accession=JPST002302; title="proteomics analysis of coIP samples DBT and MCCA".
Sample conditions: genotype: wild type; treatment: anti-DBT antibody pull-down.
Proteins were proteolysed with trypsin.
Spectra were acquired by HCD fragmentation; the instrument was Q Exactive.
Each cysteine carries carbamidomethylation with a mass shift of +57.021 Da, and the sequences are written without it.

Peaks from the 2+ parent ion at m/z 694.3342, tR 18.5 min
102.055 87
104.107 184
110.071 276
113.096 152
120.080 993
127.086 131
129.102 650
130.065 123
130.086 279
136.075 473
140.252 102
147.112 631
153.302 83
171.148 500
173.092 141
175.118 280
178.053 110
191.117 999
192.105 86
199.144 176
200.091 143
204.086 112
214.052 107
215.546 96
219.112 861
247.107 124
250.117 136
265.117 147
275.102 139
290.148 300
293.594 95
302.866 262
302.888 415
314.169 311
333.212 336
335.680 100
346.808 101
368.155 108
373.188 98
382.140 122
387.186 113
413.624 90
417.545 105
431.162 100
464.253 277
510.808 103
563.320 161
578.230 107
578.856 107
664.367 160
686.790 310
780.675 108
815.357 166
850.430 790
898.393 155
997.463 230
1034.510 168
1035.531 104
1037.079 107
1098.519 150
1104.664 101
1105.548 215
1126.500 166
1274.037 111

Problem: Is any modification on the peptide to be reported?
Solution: Yes: oxidation on M5.

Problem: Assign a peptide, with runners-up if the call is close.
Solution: AFATM(ox)GETVMSVK
Est. probability: 99%

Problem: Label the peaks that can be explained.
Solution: y1 +K at 147.11 | y3 +SV at 333.21 | y4 +M at 464.25 | y5 +V at 563.32 | y6 +T at 664.37 | y8 +GE at 850.43 | y9 +M(ox) at 997.46 | y10 +T at 1098.52 | b2 +AF at 219.11 | b3 +A at 290.15 | y1-H2O at 129.10 | y1-NH3 at 130.09 | y10-CH4SO at 1034.51 | y11-CH4SO at 1105.55 | b4-H2O at 373.19 | a2 at 191.12 | int AT at 173.09 | int GETV at 387.19 | imm. E at 102.06 | imm. F at 120.08